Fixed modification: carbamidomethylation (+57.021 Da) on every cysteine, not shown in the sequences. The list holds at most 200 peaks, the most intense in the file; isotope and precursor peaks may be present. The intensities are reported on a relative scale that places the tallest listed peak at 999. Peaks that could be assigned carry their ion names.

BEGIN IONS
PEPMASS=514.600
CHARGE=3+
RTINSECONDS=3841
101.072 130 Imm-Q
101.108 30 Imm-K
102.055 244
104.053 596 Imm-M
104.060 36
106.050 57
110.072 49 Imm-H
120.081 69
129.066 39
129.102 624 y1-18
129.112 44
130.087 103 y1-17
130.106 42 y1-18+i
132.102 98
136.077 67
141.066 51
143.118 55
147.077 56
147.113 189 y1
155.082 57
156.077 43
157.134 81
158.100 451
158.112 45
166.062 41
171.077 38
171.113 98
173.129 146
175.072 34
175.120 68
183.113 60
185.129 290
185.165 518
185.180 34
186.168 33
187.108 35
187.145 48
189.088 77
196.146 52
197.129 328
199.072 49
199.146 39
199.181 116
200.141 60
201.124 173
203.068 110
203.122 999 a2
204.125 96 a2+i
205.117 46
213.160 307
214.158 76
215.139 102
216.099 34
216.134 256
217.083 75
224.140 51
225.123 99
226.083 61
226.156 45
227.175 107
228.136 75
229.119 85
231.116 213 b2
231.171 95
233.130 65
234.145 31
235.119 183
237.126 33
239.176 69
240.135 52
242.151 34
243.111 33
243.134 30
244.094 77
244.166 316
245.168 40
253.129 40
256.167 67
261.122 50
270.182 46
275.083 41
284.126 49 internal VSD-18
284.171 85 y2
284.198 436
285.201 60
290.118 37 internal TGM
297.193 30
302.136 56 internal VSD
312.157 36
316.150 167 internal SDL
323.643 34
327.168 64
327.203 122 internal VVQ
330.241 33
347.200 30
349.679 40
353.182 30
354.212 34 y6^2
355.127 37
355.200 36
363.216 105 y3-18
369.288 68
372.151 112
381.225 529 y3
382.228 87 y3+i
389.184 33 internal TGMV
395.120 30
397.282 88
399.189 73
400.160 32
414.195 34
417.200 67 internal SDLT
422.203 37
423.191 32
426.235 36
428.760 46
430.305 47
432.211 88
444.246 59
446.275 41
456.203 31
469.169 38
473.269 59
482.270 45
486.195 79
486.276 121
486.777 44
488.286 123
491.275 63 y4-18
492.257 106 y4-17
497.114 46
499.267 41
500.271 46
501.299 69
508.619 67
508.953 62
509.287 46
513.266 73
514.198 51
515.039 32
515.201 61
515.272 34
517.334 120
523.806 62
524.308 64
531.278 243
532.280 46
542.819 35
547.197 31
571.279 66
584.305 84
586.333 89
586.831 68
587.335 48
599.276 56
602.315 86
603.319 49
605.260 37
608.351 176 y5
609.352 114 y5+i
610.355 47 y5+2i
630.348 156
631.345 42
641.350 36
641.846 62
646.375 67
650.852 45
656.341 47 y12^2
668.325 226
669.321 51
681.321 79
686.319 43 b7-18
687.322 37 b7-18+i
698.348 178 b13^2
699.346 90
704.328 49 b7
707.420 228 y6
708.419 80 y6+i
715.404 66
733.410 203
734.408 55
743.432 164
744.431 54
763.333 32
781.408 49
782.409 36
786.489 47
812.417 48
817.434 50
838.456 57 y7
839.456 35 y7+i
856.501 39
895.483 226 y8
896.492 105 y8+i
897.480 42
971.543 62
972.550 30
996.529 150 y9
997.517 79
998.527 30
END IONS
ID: MVSDLTGMVVQPHK
Confidence: firm, 99%
Runners-up: none
Modified residues: none; Theoretical neutral mass: 1540.7742 Da; Intensity explained: 33%; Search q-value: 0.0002; Source protein: 2-isopropylmalate synthase (AXG93_1200s1730, A0A176WL07); Position in protein: 377-390; Protein's organism: Marchantia polymorpha; Order not fixed by the main ion series: M1-V2, S3-L5, V10-Q11

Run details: The sample under study is from Marchantia polymorpha. The study sets up miniTurbo-based proximity biotin labelling in the liverwort Marchantia polymorpha, using the plasma membrane SNARE proteins MpSYP12A and MpSYP13B as baits. Streptavidin pulldowns are compared with a Myc co-immunoprecipitation approach to identify candidate interactors of each SNARE. Protease: trypsin. Mass spectrometer Q Exactive, fragmentation HCD.